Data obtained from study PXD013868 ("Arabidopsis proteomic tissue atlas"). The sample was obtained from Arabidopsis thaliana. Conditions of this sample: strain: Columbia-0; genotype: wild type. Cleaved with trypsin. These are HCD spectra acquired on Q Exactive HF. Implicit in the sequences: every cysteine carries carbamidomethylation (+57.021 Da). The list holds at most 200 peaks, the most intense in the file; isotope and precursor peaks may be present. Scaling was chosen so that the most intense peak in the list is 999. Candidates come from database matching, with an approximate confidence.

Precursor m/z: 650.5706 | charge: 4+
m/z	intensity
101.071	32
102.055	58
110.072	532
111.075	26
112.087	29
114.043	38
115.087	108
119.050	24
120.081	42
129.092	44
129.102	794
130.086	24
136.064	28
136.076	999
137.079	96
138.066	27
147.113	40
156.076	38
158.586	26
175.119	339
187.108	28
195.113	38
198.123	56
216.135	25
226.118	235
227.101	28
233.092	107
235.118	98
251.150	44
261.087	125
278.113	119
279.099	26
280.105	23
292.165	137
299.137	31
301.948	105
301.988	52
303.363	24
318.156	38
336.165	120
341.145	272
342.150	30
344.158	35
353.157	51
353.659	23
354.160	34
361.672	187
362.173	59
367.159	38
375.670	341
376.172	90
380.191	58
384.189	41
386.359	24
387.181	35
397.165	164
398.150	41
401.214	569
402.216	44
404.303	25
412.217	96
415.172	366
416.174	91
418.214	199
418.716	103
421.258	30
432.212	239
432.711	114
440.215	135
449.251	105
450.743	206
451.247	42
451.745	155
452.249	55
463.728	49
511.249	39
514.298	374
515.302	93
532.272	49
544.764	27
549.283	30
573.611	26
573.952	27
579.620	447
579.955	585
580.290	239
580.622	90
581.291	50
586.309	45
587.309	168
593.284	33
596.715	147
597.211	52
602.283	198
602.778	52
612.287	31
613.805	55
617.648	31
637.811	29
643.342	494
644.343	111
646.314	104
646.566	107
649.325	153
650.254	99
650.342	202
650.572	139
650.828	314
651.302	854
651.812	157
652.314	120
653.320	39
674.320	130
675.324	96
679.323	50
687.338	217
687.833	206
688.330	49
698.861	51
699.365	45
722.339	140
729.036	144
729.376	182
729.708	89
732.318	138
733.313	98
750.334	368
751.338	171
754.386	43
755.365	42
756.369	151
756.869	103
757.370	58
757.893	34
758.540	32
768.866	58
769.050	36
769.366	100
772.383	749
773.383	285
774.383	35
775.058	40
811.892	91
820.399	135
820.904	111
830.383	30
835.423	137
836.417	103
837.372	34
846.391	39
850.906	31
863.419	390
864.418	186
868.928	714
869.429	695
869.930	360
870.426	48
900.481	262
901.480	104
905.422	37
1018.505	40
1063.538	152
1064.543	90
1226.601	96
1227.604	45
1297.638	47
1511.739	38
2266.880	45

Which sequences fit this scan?
YNHPTHLPQDVAYYKEELPER, secure

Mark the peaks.
immonium Q (101.071); immonium E (102.055); immonium H (110.072); immonium H M+1 (111.075); immonium R-NH3 (112.087); immonium Y (136.076); immonium Y M+1 (137.079); y1 (175.119); int. PQ-CO (198.123); int. PQ (226.118); int. PE (227.101); int. HP (235.118); int. HL (251.150); b2-NH3 (261.087); b2 (278.113); int. YK (292.165); int. HPT-H2O (318.156); int. HPT (336.165); int. PQD (341.145); int. PQD M+1 (342.150); b6-NH3^2+ (367.159); b6^2+ (375.670); b6^2+ M+1 (376.172); y3-NH3 (384.189); a3 (387.181); b3-H2O (397.165); b3-NH3 (398.150); y3 (401.214); y3 M+1 (402.216); b3 (415.172); b3 M+1 (416.174); b7^2+ (432.212); b7^2+ M+1 (432.711); int. PQDV (440.215); int. PTHL (449.251); y7^2+ (450.743); y7^2+ M+1 (451.247); int. PQDVA (511.249); y4 (514.298); y4 M+1 (515.302); y8^2+ (532.272); b9^2+ (544.764); y14^3+ (579.620); y14^3+ M+1 (579.955); y14^3+ M+2 (580.290); y14^3+ M+3 (580.622); y19^4+ (581.291); b10^2+ (602.283); y9^2+ (613.805); y5 (643.342); y5 M+1 (644.343); precursor-NH3^4+ (646.314); precursor-NH3^4+ M+1 (646.566); precursor^4+ (650.572); precursor^4+ M+1 (650.828); b12^2+ (687.338); y11^2+ (698.861); y11^2+ M+1 (699.365); a6 (722.339); y18^3+ (729.036); y18^3+ M+1 (729.376); y18^3+ M+2 (729.708); b6-H2O (732.318); b6 (750.334); b6 M+1 (751.338); y6-NH3 (755.365); y12^2+ (756.369); y12^2+ M+1 (756.869); y12^2+ M+2 (757.370); b13^2+ (768.866); b13^2+ M+1 (769.366); y6 (772.383); y6 M+1 (773.383); y6 M+2 (774.383); y13-NH3^2+ (811.892); y13^2+ (820.399); y13^2+ M+1 (820.904); a7 (835.423); b7-NH3 (846.391); b7 (863.419); b7 M+1 (864.418); y14^2+ (868.928); y14^2+ M+1 (869.429); y14^2+ M+2 (869.930); y14^2+ M+3 (870.426); y7 (900.481); y7 M+1 (901.480); y8 (1063.538); y8 M+1 (1064.543); y9 (1226.601); y9 M+1 (1227.604); y10 (1297.638); y12 (1511.739)